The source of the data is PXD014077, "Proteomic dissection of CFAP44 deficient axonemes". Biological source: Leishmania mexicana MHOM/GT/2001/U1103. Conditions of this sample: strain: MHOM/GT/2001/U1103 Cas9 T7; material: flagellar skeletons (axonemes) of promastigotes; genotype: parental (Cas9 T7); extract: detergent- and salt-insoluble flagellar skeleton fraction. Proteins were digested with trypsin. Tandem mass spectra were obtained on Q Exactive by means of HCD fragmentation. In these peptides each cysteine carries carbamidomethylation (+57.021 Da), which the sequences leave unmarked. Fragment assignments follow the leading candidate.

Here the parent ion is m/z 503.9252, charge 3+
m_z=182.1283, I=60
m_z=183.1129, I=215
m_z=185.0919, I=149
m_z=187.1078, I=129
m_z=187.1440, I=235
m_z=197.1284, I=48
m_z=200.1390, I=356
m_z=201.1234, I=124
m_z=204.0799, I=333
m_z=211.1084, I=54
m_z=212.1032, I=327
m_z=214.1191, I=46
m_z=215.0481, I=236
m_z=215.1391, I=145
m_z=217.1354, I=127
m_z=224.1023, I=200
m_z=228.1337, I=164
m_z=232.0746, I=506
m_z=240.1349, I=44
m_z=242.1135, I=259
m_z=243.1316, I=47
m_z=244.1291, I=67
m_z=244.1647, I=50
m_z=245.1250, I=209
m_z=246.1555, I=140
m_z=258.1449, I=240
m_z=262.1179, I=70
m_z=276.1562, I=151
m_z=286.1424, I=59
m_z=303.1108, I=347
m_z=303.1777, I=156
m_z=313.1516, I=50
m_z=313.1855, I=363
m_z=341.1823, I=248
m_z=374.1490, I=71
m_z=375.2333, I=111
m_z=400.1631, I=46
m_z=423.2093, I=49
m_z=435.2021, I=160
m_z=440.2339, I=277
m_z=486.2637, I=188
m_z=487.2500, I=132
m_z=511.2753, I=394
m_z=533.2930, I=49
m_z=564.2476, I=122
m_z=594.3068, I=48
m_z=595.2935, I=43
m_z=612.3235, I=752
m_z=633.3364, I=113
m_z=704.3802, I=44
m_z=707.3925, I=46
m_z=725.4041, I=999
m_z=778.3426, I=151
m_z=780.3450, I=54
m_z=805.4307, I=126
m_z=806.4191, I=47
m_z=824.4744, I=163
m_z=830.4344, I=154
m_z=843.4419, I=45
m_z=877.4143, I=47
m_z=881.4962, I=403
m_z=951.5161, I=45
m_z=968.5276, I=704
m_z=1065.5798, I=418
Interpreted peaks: y2 +QR = 303.1777, y3 +H = 440.2339, y4 +A = 511.2753, y5 +T = 612.3235, y6 +L = 725.4041, y7 +V = 824.4744, y8 +G = 881.4962, y9 +S = 968.5276, y10 +P = 1065.5798, y10^2+ = 533.2930, b2 +AC = 232.0746, b3 +A = 303.1108, b4 +A = 374.1490, y3-NH3 = 423.2093, y5-H2O = 594.3068, y5-NH3 = 595.2935, y6-H2O = 707.3925, a2 = 204.0799, int(PS) = 185.0919, int(LT-CO) = 187.1440, int(LT-H2O) = 197.1284, int(AAA) = 214.1191, int(LT) = 215.1391, int(PSG-H2O) = 224.1023, int(AAP) = 240.1349, int(PSG) = 242.1135, int(SGV) = 244.1291, int(APSG) = 313.1516, int(PSGV) = 341.1823
Best candidate: ACAAAPSGVLTAHQR - high, 99%
Modifications: only the fixed ones | Molecular formula: C62H104N22O20S | Calculated mass: 1508.7518 Da | Mass error: +1.3 ppm | Bond coverage: 12 of 14 | Source protein: Uncharacterized protein (LMXM_34_0670, E9B5U7) | Location: 1587-1601 | Neutral mass: 1508.754 Da | Stretches of unproven order: A1-C2, Q14-R15